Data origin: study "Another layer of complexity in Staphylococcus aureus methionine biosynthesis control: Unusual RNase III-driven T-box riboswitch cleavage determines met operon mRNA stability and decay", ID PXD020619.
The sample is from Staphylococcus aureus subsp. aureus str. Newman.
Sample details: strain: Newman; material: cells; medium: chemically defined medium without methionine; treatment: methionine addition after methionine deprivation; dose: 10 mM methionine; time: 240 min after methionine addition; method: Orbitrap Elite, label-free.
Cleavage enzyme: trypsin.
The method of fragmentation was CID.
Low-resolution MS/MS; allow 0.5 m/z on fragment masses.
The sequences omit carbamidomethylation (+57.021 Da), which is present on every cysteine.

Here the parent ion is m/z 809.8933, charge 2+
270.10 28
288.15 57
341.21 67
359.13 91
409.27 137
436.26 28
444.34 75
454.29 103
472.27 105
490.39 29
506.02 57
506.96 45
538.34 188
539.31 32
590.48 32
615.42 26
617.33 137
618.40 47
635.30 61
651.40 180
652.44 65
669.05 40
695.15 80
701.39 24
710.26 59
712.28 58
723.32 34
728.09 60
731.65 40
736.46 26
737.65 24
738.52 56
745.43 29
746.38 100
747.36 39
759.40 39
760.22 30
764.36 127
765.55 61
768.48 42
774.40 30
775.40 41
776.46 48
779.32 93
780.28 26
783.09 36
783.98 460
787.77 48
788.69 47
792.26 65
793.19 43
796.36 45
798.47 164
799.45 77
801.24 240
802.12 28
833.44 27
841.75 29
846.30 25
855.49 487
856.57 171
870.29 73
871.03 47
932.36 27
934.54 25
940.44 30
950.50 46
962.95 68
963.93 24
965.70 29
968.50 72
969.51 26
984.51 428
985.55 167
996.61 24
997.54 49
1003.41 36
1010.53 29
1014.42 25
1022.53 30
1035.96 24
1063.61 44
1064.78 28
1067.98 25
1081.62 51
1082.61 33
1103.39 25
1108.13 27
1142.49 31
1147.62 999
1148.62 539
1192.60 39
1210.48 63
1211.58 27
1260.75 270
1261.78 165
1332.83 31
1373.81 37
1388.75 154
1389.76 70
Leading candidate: TEGAIYEGFLEYAR
ID confidence: 99%
Competing matches: n/a
Modified residues: none | Molecular formula: C74H107N17O24 | Calculated mass: 1617.7675 Da | Precursor error: +2.8 ppm | Matched intensity: 70% | Backbone bonds with an ion: 11 of 13 | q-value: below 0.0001 | Precursor neutral mass: 1617.772 Da
Annotated peaks: y3 = 409.27; y4 = 538.34; y5 = 651.40; y6 = 798.47; y7 = 855.49; y8 = 984.51; y9 = 1147.62; y10 = 1260.75; y12 = 1388.75; y12²⁺ = 695.15; b3 = 288.15; b4 = 359.13; b5 = 472.27; b6 = 635.30; b7 = 764.36; b9 = 968.50; b10 = 1081.62; b12 = 1373.81; b3-H2O = 270.10; b4-H2O = 341.21; b5-H2O = 454.29; b6-H2O = 617.33; b7-H2O = 746.38; b9-H2O = 950.50; b10-H2O = 1063.61; b11-H2O = 1192.60; a5 = 444.34; a9 = 940.44; precursor-H2O²⁺ = 801.24; y4 13C = 539.31; b6-H2O 13C = 618.40; y5 13C = 652.44; b7-H2O 13C = 747.36; b7 13C = 765.55; y6 13C = 799.45; y7 13C = 856.57; b9 13C = 969.51; y8 13C = 985.55; b10-H2O 13C = 1064.78; b10 13C = 1082.61; y9 13C = 1148.62; y10 13C = 1261.78; y12 13C = 1389.76